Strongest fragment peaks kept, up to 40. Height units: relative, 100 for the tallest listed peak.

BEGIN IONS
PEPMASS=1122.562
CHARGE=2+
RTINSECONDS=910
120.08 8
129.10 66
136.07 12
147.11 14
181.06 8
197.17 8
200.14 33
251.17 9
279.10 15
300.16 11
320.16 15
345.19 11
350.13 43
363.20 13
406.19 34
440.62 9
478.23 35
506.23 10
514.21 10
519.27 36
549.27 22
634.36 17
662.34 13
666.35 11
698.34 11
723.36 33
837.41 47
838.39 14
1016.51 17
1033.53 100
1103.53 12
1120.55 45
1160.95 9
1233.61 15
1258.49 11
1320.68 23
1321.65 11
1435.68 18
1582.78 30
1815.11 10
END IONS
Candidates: {"AKYDAIFDSLSPVNGFLSGDK": "99%"}
PTMs: none
Molecular formula: C102H154N24O33
Calculated mass: 2243.1110 Da
Measured neutral mass: 2243.109 Da
Explained peaks:
* 147.11 = y1
* 406.19 = y4
* 519.27 = y5
* 666.35 = y6
* 723.36 = y7
* 837.41 = y8
* 1033.53 = y10
* 1120.55 = y11
* 1320.68 = y13
* 1435.68 = y14
* 1582.78 = y15
* 200.14 = b2
* 363.20 = b3
* 478.23 = b4
* 549.27 = b5
* 662.34 = b6
* 129.10 = y1-H2O
* 1016.51 = y10-NH3
* 1103.53 = y11-NH3
* 345.19 = b3-H2O
* 634.36 = a6
* 279.10 = int. YD
* 300.16 = int. DAI
* 350.13 = int. YDA
* 120.08 = Imm-F
* 136.07 = Imm-Y

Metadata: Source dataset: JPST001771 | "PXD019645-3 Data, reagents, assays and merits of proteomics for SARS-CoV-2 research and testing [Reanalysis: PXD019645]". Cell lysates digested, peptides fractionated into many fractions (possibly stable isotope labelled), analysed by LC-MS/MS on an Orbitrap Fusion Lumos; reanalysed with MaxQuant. Experimental condition: material: cells. For digestion, trypsin was used. Instrument | Orbitrap Fusion Lumos.